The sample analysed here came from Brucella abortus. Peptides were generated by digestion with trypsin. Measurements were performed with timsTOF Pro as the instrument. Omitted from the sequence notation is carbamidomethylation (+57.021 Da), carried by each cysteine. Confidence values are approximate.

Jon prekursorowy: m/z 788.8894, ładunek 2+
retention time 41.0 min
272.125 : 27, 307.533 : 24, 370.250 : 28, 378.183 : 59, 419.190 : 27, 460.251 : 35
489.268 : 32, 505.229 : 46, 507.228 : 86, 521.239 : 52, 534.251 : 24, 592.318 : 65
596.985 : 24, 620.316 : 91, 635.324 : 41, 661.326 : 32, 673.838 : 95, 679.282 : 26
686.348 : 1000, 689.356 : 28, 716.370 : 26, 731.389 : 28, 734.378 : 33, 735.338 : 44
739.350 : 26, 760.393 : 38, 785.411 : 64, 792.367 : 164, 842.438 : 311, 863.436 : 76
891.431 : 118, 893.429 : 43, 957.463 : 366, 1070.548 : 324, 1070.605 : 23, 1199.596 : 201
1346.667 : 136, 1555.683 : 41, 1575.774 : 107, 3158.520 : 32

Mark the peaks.
460.251 y4; 686.348 y6 +PE; 785.411 y7 +V; 842.438 y8 +G; 957.463 y9 +D; 1070.548 y10 +L; 1199.596 y11 +E; 1346.667 y12 +F; 673.838 y12++; 739.350 y13++ +M; 378.183 b3 +VMF; 507.228 b4 +E; 620.316 b5 +L; 735.338 b6 +D; 792.367 b7 +G; 891.431 b8 +V; 592.318 a5; 863.436 a8; 272.125 internal DGV; 505.229 internal FELD

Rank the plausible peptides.
VMFELDGVPEDVAR
Confidence in the match: near certain

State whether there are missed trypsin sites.
Missed sites: 0.

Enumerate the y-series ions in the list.
y4, y6, y7, y8, y9, y10, y11, y12 and y13.

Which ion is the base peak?
The m/z 686.348 peak is y6, meaning the last 6 residues (PEDVAR), charge 1+.

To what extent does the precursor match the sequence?
We calculate m/z 788.8874, so the error is +2.5 ppm.